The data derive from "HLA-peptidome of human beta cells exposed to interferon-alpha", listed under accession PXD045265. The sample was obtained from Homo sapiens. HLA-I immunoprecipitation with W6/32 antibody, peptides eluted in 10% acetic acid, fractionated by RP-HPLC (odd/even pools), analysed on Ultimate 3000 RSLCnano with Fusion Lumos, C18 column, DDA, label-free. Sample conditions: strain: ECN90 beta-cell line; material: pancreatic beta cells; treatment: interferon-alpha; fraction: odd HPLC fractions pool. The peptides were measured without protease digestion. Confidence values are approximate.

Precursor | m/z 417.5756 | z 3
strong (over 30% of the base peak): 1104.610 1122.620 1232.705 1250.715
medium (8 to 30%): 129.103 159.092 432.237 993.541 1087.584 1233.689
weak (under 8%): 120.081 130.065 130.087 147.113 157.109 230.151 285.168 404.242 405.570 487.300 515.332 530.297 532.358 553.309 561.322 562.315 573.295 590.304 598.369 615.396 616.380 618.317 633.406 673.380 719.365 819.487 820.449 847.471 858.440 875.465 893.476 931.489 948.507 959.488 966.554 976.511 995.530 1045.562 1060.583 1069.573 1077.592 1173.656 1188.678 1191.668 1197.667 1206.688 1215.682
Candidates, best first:
* RQFWTRTKK (99%)
Calculated monoisotopic mass: 1249.7044 Da
Intensity explained: 58%
Bond coverage: 7 of 8
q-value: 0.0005
Protein: Large ribosomal subunit protein mL55 (MRPL55, Q7Z7F7)
Residues: 120-128
Organism: Homo sapiens
Observed mass: 1249.705 Da
Assignments:
120.08,immonium F
129.10,y1-18
130.09,y1-17
147.11,y1
159.09,immonium W
285.17,b2
404.24,a3
432.24,b3
487.30,internal TRTK
515.33,y4-17
532.36,y4
615.40,y5-18
616.38,y5-17
618.32,b4
633.41,y5
719.37,b5
819.49,y6
847.47,a6
858.44,b6-17
875.47,b6
959.49,b7-17
966.55,y7
976.51,b7
1077.59,y8-17
1087.58,b8-17
1104.61,b8
1250.72,precursor